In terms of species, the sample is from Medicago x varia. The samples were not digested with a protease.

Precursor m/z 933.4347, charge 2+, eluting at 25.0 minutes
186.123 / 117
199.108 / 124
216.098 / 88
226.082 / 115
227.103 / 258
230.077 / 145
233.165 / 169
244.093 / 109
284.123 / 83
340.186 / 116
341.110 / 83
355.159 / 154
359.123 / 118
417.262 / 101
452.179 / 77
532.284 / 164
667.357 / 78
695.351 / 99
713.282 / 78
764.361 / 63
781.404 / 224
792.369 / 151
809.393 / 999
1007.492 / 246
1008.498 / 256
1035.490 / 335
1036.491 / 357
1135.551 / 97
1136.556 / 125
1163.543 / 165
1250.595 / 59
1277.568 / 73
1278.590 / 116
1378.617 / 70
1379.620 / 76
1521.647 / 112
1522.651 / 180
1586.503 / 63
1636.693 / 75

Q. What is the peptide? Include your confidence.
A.
* FIRDYNPEQNEDNVL, probability 99%

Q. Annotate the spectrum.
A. 233.17 a(2) | 355.16 internal PEQ | 417.26 b(3) | 532.28 b(4) | 667.36 a(5) | 695.35 b(5) | 792.37 b(6)-17 | 809.39 b(6) | 1007.49 a(8) | 1008.50 a(8) isotope | 1035.49 b(8) | 1036.49 b(8) isotope | 1135.55 a(9) | 1136.56 a(9) isotope | 1163.54 b(9) | 1277.57 b(10) | 1521.65 b(12) | 1522.65 b(12) isotope

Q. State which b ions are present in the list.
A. b3, b4, b5, b6, b8, b9, b10 and b12.